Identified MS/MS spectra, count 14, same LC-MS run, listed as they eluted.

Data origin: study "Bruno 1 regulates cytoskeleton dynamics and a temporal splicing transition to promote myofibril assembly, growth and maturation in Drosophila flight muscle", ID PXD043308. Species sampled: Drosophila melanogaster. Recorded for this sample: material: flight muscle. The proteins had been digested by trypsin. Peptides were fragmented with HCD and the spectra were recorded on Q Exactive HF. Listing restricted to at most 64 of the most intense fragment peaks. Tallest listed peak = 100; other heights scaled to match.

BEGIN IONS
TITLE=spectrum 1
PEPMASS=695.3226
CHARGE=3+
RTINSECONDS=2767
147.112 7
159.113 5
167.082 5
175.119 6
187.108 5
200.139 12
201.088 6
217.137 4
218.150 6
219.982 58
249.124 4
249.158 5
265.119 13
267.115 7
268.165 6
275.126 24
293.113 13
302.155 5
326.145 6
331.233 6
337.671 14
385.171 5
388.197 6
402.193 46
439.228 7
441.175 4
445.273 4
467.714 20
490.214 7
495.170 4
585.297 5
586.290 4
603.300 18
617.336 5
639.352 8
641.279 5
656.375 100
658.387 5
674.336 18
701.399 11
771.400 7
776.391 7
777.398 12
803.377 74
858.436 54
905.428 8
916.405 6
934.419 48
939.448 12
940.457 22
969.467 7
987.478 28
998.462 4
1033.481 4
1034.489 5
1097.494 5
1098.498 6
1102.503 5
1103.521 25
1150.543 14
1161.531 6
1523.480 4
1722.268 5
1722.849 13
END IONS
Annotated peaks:
- y1 +K, 147.112
- y2 +A, 218.150
- y3 +L, 331.233
- y4 +N, 445.273
- y6 +PN, 656.375
- y7 +D, 771.400
- y8 +S, 858.436
- y9 +E, 987.478
- y10 +Y, 1150.543
- y16++, 905.428
- b2 +HH, 275.126
- b4 +QS, 490.214
- b5 +I, 603.300
- b5++, 302.155
- b6 +A, 674.336
- b6++, 337.671
- b7 +E, 803.377
- b7++, 402.193
- b8 +M, 934.419
- b8++, 467.714
- b9 +Y, 1097.494
- y2-H2O, 200.139
- y6-NH3, 639.352
- y9-H2O, 969.467
- b3-H2O, 385.171
- b5-H2O, 585.297
- b8-H2O, 916.405
- int. AE, 201.088
- int. YE-CO, 265.119
- int. YE, 293.113
- int. PNN, 326.145
- int. PNNL, 439.228
- int. DPNN, 441.175
- int. YESD, 495.170
- b9 13C, 1098.498
Call: HHQSIAEMYESDPNNLAK
Confidence in the match: 99%
Could also be: none close
Molecular formula: C88H134N26O31S
Matched intensity: 70%
Bonds covered: 14 of 17
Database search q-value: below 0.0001
Observed mass: 2082.946 Da

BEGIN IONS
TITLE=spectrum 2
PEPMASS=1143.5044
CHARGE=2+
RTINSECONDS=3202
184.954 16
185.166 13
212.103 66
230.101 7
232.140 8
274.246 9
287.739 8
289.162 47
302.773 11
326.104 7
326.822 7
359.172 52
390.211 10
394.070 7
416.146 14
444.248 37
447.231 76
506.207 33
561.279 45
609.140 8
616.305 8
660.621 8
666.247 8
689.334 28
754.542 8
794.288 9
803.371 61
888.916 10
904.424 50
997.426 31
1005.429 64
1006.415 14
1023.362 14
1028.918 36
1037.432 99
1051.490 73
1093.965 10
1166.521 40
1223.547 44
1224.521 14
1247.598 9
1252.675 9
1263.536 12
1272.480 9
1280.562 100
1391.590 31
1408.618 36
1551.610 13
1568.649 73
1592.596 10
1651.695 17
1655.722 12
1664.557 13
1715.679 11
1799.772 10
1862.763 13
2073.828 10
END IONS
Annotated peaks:
- y2 +GR, 232.140
- y3 +G, 289.162
- y4 +T, 390.211
- y5 +G, 447.231
- y6 +N, 561.279
- y7 +Q, 689.334
- y8 +N, 803.371
- y9 +T, 904.424
- y10 +F, 1051.490
- y11 +D, 1166.521
- y12 +G, 1223.547
- y13 +G, 1280.562
- y14 +Q, 1408.618
- y15 +C[Carbamidomethyl], 1568.649
- y16 +M[Oxidation], 1715.679
- y17 +F, 1862.763
- y19 +PN, 2073.828
- y19++, 1037.432
- y20++ +I, 1093.965
- y13-NH3, 1263.536
- y14-NH3, 1391.590
- y15-NH3, 1551.610
- y16-CH4SO, 1651.695
- y19-CH4SO++, 1005.429
- y19-NH3++, 1028.918
- a2, 185.166
- int. PN, 212.103
- int. PNF, 359.172
- int. PNFM[Oxidation], 506.207
Call: VIPNFM[Oxidation]C[Carbamidomethyl]QGGDFTNQNGTGGR
Confidence in the match: 99%
Could also be: none close
Molecular formula: C94H144N30O33S2
Matched intensity: 78%
Bonds covered: 18 of 20
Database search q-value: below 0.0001
Observed mass: 2284.994 Da

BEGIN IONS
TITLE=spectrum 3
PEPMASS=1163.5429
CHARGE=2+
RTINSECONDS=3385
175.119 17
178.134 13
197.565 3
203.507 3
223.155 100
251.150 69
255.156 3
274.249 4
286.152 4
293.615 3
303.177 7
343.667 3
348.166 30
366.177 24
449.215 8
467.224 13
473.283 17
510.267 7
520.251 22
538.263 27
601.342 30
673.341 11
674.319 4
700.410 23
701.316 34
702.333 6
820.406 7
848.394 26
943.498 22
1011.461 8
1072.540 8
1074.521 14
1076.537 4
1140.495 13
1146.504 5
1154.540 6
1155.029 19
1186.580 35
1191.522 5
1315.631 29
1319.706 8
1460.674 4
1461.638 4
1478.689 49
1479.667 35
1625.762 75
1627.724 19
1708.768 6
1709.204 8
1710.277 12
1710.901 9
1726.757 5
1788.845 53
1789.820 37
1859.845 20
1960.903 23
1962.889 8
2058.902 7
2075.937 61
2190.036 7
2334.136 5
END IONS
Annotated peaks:
- y1 +R, 175.119
- y2 +Q, 303.177
- y4 +AV, 473.283
- y6 +GA, 601.342
- y7 +V, 700.410
- y9 +NE, 943.498
- y10 +E, 1072.540
- y11 +N, 1186.580
- y12 +E, 1315.631
- y13 +Y, 1478.689
- y14 +F, 1625.762
- y16 +AY, 1859.845
- y17 +T, 1960.903
- y18 +D, 2075.937
- b2 +HI, 251.150
- b3 +D, 366.177
- b4 +T, 467.224
- b5 +A, 538.263
- b6 +Y, 701.316
- b7 +F, 848.394
- b8 +Y, 1011.461
- b9 +E, 1140.495
- y2-NH3, 286.152
- y13-H2O, 1460.674
- y18-NH3, 2058.902
- b3-H2O, 348.166
- b4-H2O, 449.215
- b5-H2O, 520.251
- a2, 223.155
- a5, 510.267
- precursor-H2O++, 1154.540
- precursor-NH3++, 1155.029
Call: HIDTAYFYENENEVGAAVQR
Confidence in the match: 99%
Could also be: none close
Molecular formula: C102H148N28O35
Matched intensity: 73%
Bonds covered: 15 of 19
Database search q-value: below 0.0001
Observed mass: 2325.071 Da

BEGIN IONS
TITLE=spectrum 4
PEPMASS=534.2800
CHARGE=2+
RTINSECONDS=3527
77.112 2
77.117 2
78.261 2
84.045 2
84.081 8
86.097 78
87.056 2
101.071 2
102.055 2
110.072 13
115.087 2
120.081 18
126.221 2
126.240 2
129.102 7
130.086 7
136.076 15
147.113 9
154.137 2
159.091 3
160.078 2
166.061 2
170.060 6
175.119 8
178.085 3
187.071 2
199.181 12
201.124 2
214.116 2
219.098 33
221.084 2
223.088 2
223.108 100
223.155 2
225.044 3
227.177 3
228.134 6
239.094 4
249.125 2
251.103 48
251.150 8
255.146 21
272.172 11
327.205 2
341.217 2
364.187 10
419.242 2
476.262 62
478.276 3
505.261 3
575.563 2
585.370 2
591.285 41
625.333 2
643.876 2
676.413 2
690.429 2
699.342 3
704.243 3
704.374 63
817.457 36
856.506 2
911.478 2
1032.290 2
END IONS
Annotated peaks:
- y1 +R, 175.119
- y2 +P, 272.172
- y3 +F, 419.242
- y4 +G, 476.262
- y5 +D, 591.285
- y6 +L, 704.374
- y7 +I, 817.457
- b2 +SY, 251.103
- b3 +I, 364.187
- y2-NH3, 255.146
- a2, 223.108
- int. IL-CO, 199.181
- int. IL, 227.177
- Imm-L/I, 86.097
- Imm-F, 120.081
- Imm-Y, 136.076
Call: SYILDGFPR
Confidence in the match: 99%
Could also be: none close
Molecular formula: C50H74N12O14
Matched intensity: 75%
Bonds covered: 7 of 8
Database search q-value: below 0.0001
Observed mass: 1066.545 Da

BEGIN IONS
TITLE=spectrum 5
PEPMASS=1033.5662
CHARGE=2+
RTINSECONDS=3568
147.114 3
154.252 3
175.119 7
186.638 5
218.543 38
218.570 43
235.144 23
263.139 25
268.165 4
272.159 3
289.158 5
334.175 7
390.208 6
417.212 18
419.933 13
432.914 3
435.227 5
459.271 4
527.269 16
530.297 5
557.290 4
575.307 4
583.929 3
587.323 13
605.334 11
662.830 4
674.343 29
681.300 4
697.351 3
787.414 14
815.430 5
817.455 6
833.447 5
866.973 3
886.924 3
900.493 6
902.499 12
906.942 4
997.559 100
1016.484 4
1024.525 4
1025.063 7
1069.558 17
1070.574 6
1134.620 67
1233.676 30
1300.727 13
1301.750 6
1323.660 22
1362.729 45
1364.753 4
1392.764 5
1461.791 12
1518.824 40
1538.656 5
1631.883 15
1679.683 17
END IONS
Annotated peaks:
- y1 +R, 175.119
- y2 +N, 289.158
- y3 +T, 390.208
- y4 +H, 527.269
- y5 +F, 674.343
- y6 +I, 787.414
- y7 +L, 900.493
- y8 +P, 997.559
- y9 +H, 1134.620
- y10 +V, 1233.676
- y11 +E, 1362.729
- y12 +V, 1461.791
- y13 +G, 1518.824
- y14 +L, 1631.883
- y15++ +T, 866.973
- y16++ +A, 902.499
- b2 +YV, 263.139
- b3 +A, 334.175
- b4 +T, 435.227
- b6 +LG, 605.334
- b8 +VE, 833.447
- b10 +VH, 1069.558
- b13 +PLI, 1392.764
- b4-H2O, 417.212
- b5-H2O, 530.297
- b6-H2O, 587.323
- b8-H2O, 815.430
- a2, 235.144
- precursor-NH3++, 1025.063
- int. VAT, 272.159
Call: YVATLGVEVHPLIFHTNR
Confidence in the match: 99%
Could also be: none close
Molecular formula: C96H148N26O25
Matched intensity: 70%
Bonds covered: 16 of 17
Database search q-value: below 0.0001
Observed mass: 2065.118 Da

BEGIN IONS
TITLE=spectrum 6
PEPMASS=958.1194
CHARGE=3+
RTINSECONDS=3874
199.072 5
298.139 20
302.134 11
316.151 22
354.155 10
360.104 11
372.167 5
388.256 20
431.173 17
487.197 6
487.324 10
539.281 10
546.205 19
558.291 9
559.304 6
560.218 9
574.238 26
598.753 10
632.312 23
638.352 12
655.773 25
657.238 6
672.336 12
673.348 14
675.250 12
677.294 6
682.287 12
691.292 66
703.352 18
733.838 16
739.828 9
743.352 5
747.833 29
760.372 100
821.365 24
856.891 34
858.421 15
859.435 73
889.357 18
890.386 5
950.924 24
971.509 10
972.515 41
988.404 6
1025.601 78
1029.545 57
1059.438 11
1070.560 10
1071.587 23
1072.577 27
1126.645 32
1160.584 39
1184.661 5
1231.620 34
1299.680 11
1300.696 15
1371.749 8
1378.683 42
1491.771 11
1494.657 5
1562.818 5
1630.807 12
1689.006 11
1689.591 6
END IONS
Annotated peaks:
- y6, 632.312
- y7 +A, 703.352
- y8 +G, 760.372
- y9 +V, 859.435
- y10 +L, 972.515
- y11 +G, 1029.545
- y12 +M, 1160.584
- y13 +A, 1231.620
- y14 +F, 1378.683
- y15 +I, 1491.771
- y16 +A, 1562.818
- b3 +FSH, 372.167
- b4 +D, 487.197
- b9, 988.404
- b10 +A, 1059.438
- b11++ +H, 598.753
- b12++ +N, 655.773
- b13++ +A, 691.292
- b14 +I, 1494.657
- b14++, 747.833
- b15++ +F, 821.365
- b16++ +A, 856.891
- b18++ +MG, 950.924
- y8-NH3, 743.352
- b3-H2O, 354.155
- b13-H2O++, 682.287
Call: FSHDSDAEVAHNAIFAMGLVGAGTNNAR
Confidence in the match: 99%
Could also be: none close
Molecular formula: C122H186N38O41S
Matched intensity: 56%
Bonds covered: 16 of 27
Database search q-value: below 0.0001
Observed mass: 2871.336 Da

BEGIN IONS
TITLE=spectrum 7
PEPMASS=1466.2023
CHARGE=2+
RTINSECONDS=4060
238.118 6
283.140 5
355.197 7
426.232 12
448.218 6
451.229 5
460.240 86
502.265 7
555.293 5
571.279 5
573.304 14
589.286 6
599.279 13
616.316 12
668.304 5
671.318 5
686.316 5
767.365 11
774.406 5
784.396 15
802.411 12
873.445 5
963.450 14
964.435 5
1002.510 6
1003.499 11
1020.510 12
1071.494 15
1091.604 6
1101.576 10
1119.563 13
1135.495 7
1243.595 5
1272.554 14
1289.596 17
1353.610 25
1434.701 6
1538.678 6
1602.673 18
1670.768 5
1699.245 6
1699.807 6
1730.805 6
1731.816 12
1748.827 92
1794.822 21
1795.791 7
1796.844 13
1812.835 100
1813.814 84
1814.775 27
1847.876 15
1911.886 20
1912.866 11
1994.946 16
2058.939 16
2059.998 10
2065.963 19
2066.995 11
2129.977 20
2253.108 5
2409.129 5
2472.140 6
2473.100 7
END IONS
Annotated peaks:
- y4, 460.240
- y5 +E, 589.286
- y8 +NM[Oxidation]L, 963.450
- y10 +GD, 1135.495
- y11 +H, 1272.554
- y14 +SGW, 1602.673
- y16 +PI, 1812.835
- y17 +V, 1911.886
- y18 +F, 2058.939
- y19 +A, 2129.977
- b4, 448.218
- b6 +PA, 616.316
- b8 +SV, 802.411
- b9 +A, 873.445
- b10 +F, 1020.510
- b11 +V, 1119.563
- b23, 2472.140
- y5-H2O, 571.279
- y10-CH4SO, 1071.494
- y14-CH4SO, 1538.678
- y16-CH4SO, 1748.827
- y16-H2O, 1794.822
- y16-NH3, 1795.791
- y18-CH4SO, 1994.946
- b6-NH3, 599.279
- b7-NH3, 686.316
- b8-H2O, 784.396
- b10-H2O, 1002.510
- b10-NH3, 1003.499
- b11-H2O, 1101.576
- b20-NH3, 2065.963
- int. NPA, 283.140
- int. PASV, 355.197
- int. PASVA, 426.232
- int. PASVAF, 573.304
Call: IGYNPASVAFVPISGWHGDNM[Oxidation]LEPSEK
Confidence in the match: 90%
Could also be: none close
Molecular formula: C132H195N33O41S
Matched intensity: 66%
Bonds covered: 12 of 26
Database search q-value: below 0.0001
Observed mass: 2930.390 Da

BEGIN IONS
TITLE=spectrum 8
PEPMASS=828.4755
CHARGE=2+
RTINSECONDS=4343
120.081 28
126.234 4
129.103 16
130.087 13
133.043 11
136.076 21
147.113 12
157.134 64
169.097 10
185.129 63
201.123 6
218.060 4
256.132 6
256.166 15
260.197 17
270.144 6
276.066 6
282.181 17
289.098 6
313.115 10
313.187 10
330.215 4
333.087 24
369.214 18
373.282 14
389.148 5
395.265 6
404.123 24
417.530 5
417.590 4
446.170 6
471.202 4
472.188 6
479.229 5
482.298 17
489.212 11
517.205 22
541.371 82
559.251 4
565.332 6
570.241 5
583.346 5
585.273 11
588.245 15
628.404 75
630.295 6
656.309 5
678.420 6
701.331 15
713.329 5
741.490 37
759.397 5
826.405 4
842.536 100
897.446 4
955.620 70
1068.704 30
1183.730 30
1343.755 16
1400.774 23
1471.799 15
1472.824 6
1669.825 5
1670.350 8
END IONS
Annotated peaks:
- y1 +K, 147.113
- y2 +L, 260.197
- y3 +L, 373.282
- y5 +PA, 541.371
- y6 +S, 628.404
- y7 +I, 741.490
- y8 +T, 842.536
- y9 +L, 955.620
- y10 +L, 1068.704
- y11 +D, 1183.730
- y12 +C[Carbamidomethyl], 1343.755
- y13 +G, 1400.774
- b2 +AL, 185.129
- b3 +A, 256.166
- b4 +G, 313.187
- b6 +C[Carbamidomethyl]D, 588.245
- b7 +L, 701.331
- y1-H2O, 129.103
- y1-NH3, 130.087
- b9-H2O, 897.446
- a2, 157.134
- int. PA, 169.097
- int. IS, 201.123
- int. GC[Carbamidomethyl], 218.060
- int. SPA, 256.132
- int. C[Carbamidomethyl]D, 276.066
- int. PAL, 282.181
- int. AGC[Carbamidomethyl], 289.098
- int. GC[Carbamidomethyl]D, 333.087
- int. ISPA, 369.214
- int. C[Carbamidomethyl]DL, 389.148
- int. PALL, 395.265
- int. AGC[Carbamidomethyl]D, 404.123
- int. GC[Carbamidomethyl]DL, 446.170
- Imm-C(cam), 133.043
Call: ALAGC[Carbamidomethyl]DLLTISPALLK
Confidence in the match: 99%
Could also be: none close
Molecular formula: C74H130N18O22S
Matched intensity: 78%
Bonds covered: 13 of 15
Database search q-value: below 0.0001
Observed mass: 1654.936 Da

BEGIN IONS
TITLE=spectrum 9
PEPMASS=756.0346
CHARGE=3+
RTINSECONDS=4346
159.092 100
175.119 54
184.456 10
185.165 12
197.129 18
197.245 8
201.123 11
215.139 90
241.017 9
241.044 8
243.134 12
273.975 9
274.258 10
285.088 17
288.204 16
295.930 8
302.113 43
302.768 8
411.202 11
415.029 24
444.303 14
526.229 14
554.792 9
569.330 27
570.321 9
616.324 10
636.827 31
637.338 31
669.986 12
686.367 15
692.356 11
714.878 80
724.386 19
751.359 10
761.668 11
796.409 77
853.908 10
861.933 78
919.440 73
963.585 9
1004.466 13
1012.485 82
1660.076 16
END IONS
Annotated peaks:
- y1 +R, 175.119
- y3 +LR, 444.303
- y10++, 636.827
- y11++ +V, 686.367
- y12++ +G, 714.878
- y13++ +Y, 796.409
- y14++ +M, 861.933
- y15++ +D, 919.440
- y16++ +W, 1012.485
- b2 +EI, 243.134
- y9-NH3++, 554.792
- b3-H2O, 411.202
- b4-H2O, 526.229
- a2, 215.139
- int. WD, 302.113
- Imm-W, 159.092
Call: EIWDMYGVFFANHPDLRR
Confidence in the match: 99%
Could also be: none close
Molecular formula: C105H148N28O27S
Matched intensity: 69%
Bonds covered: 9 of 17
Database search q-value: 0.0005
Observed mass: 2265.082 Da

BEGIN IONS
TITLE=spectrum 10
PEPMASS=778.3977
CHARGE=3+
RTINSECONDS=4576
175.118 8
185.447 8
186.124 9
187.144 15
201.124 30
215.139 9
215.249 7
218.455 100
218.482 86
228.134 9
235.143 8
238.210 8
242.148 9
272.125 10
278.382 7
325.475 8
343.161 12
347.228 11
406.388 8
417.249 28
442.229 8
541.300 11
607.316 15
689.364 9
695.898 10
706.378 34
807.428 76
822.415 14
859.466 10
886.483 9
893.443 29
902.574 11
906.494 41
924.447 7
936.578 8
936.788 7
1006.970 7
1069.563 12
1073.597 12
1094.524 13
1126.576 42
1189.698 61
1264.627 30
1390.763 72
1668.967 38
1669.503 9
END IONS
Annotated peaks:
- y3 +SLK, 347.228
- y5 +ME, 607.316
- y6 +V, 706.378
- y7 +T, 807.428
- y8 +V, 906.494
- y9 +Y, 1069.563
- y10 +G, 1126.576
- b8, 822.415
- b9 +A, 893.443
- b11 +SN, 1094.524
- b13 +LG, 1264.627
- y6-NH3, 689.364
Call: DGNTALHIASNLGYVTVMESLK
Confidence in the match: 90%
Could also be: none close
Molecular formula: C101H165N27O34S
Matched intensity: 33%
Bonds covered: 10 of 21
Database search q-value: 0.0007
Observed mass: 2332.171 Da

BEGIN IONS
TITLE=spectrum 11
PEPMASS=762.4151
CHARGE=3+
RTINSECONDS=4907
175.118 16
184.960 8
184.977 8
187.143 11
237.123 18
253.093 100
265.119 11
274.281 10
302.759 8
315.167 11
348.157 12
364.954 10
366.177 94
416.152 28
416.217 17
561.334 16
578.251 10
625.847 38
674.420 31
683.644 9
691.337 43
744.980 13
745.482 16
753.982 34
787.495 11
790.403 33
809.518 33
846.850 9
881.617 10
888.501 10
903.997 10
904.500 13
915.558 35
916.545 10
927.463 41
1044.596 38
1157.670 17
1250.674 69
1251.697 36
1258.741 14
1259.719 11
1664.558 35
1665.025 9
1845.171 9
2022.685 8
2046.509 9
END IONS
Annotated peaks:
- y1 +R, 175.118
- y5, 578.251
- y6 +L, 691.337
- y7 +V, 790.403
- y8 +H, 927.463
- y11 +PLL, 1250.674
- y11++, 625.847
- y17++, 903.997
- b2 +DH, 253.093
- b3 +L, 366.177
- b9-H2O, 888.501
- int. LSN, 315.167
- y17++ 13C, 904.500
Call: DHLLGSGILEPLLHVLSNSDR
Confidence in the match: 90%
Could also be: none close
Molecular formula: C100H165N29O32
Matched intensity: 47%
Bonds covered: 9 of 20
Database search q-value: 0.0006
Observed mass: 2284.223 Da

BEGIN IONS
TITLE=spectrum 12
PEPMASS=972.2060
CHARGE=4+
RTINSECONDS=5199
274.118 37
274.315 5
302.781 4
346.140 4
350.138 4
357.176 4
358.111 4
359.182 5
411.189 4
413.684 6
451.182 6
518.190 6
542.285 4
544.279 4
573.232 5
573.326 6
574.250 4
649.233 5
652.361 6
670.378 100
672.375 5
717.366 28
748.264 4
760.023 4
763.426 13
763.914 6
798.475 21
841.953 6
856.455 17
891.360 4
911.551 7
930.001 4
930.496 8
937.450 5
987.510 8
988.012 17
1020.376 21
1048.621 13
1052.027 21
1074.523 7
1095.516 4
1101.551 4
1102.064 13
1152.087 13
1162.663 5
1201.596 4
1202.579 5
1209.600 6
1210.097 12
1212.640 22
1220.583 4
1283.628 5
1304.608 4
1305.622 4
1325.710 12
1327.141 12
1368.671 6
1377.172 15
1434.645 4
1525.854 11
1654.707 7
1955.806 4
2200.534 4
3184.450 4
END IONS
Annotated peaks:
- y5, 573.326
- y6 +P, 670.378
- y7 +K, 798.475
- y8 +I, 911.551
- y9 +H, 1048.621
- y10 +N, 1162.663
- y11 +Y, 1325.710
- y13 +SL, 1525.854
- y13++, 763.426
- y14++ +W, 856.455
- y15++ +F, 930.001
- y16++ +D, 987.510
- y17++ +E, 1052.027
- y18++ +V, 1101.551
- y19++ +T, 1152.087
- y20++ +D, 1209.600
- y23++ +TSF, 1377.172
- b2 +SW, 274.118
- b4 +ED, 518.190
- b5 +M, 649.233
- b8 +QNE, 1020.376
- y6-H2O, 652.361
- y23-NH3++, 1368.671
- int. SFD, 350.138
- int. NEI, 357.176
- int. PPSE, 411.189
- int. TSFD, 451.182
- y15++ 13C, 930.496
- y16++ 13C, 988.012
- y20++ 13C, 1210.097
Call: SWEDMQNEITSFDTVEDFWSLYNHIKPPSEIK
Confidence in the match: 99%
Could also be: none close
Molecular formula: C176H253N41O57S
Matched intensity: 66%
Bonds covered: 20 of 31
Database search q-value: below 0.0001
Observed mass: 3884.795 Da

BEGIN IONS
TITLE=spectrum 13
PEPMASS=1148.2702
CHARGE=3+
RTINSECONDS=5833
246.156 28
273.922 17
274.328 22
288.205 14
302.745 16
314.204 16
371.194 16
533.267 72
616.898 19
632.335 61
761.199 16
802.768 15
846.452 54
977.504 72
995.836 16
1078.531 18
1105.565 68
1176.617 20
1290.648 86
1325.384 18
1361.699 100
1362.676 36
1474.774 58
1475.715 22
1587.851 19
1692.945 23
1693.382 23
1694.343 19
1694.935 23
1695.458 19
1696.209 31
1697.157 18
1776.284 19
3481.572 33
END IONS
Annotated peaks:
- y2 +AR, 246.156
- y5 +SAE, 533.267
- y6 +V, 632.335
- y9 +MTI, 977.504
- y10 +Q, 1105.565
- y11 +A, 1176.617
- y12 +N, 1290.648
- y13 +A, 1361.699
- y14 +L, 1474.774
- y15 +L, 1587.851
- b3 +SLI, 314.204
- int. ELQ, 371.194
Call: SLIWNSDLVETLELQNLLANAQMTIVSAEAR
Confidence in the match: 90%
Could also be: none close
Molecular formula: C150H248N40O50S
Matched intensity: 56%
Bonds covered: 11 of 30
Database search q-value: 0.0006
Observed mass: 3441.789 Da

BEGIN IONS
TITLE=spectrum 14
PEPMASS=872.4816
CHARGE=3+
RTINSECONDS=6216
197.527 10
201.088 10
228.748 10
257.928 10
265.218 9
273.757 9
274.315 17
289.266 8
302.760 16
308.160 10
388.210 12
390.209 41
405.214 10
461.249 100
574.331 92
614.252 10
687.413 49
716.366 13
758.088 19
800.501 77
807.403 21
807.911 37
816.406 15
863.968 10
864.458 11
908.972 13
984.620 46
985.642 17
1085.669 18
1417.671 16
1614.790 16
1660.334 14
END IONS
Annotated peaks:
- y3 +TNR, 390.209
- y4 +A, 461.249
- y5 +L, 574.331
- y6 +L, 687.413
- y7 +L, 800.501
- y9 +LA, 984.620
- y10 +T, 1085.669
- b4, 405.214
- b7 +PDV, 716.366
- b14, 1417.671
- int. AE, 201.088
Call: VGFTPDVLTDATAELTLALLLATNR
Confidence in the match: 90%
Could also be: none close
Molecular formula: C117H195N29O38
Matched intensity: 62%
Bonds covered: 10 of 24
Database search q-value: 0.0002
Observed mass: 2614.423 Da